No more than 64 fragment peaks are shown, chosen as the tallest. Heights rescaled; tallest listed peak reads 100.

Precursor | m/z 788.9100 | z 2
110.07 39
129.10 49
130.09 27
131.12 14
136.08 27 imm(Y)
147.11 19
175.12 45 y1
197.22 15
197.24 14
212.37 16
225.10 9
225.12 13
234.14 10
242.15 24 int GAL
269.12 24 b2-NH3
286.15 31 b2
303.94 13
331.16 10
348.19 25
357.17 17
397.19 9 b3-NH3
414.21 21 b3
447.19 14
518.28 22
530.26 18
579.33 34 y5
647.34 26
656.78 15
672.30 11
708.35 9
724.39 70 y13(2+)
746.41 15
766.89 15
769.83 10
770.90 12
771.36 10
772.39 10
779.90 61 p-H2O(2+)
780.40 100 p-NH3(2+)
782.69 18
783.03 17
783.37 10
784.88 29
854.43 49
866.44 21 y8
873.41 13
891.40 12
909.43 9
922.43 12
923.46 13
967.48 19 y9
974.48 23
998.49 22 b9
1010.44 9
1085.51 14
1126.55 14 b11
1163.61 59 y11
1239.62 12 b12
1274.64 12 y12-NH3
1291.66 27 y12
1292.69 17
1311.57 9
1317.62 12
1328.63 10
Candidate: ERQPVTGTEGALYR (prob. 0.99)
Precursor mass error: +3.1 ppm
Backbone bonds with an ion: 9 of 13
Source protein: LIM and cysteine-rich domains protein 1 (Lmcd1, Q8VEE1)
Residues: 140-153
Protein's organism: Mus musculus
Observed mass: 1575.805 Da

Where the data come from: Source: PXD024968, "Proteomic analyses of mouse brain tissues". The sample derives from Mus musculus. Tissue proteins run briefly into an SDS-PAGE gel, single band excised, trypsin digested; label-free shotgun LC-MS/MS on a Q Exactive HF; Mascot search against mouse SwissProt. enzyme=trypsin. Mass spectrometer Q Exactive HF, fragmentation HCD.